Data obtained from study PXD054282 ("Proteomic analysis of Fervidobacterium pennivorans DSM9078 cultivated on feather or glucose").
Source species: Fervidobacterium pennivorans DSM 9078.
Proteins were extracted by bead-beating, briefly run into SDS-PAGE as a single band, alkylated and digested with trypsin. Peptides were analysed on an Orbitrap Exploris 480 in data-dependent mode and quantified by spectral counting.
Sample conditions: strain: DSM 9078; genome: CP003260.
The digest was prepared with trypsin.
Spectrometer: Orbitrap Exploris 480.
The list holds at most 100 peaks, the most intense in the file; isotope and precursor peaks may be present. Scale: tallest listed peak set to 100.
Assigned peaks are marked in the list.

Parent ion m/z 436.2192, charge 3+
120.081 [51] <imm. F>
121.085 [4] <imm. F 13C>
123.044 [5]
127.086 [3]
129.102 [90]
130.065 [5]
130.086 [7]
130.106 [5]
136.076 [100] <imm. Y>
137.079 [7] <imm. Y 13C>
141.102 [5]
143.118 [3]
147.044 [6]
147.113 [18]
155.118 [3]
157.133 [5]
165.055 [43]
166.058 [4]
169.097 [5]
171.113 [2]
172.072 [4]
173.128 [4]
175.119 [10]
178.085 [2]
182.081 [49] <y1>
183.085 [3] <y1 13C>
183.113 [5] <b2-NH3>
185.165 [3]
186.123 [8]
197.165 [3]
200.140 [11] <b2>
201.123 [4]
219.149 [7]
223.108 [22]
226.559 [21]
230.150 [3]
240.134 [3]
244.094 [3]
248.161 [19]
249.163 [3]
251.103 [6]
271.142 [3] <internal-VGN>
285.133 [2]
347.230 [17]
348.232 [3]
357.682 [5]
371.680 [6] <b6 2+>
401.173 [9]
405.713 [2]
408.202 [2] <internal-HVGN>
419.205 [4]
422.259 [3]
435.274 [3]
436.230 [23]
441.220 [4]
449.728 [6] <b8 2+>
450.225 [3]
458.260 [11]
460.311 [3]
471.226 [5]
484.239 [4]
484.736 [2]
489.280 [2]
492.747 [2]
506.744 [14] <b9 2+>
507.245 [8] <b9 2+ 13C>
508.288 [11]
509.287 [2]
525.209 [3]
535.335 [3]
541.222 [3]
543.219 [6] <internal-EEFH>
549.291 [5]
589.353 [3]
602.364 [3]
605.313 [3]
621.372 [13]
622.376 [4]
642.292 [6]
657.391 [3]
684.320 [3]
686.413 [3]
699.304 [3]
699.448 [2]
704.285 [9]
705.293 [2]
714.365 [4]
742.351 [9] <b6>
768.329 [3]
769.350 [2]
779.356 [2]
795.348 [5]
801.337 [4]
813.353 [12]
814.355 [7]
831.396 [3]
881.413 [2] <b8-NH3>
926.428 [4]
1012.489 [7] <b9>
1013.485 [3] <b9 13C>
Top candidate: AKEEFHVGNLY
Confidence: fairly high
Mods: none; Elemental formula: C60H87N15O18; Calculated monoisotopic mass: 1305.6354 Da; Error: +0.3 ppm; Share of listed intensity explained: 34%; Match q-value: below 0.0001; From protein: L-glutamate gamma-semialdehyde dehydrogenase (Ferpe_1995, H9UEV0); Location: 468-478; Organism: Fervidobacterium pennivorans; Precursor neutral mass: 1305.636 Da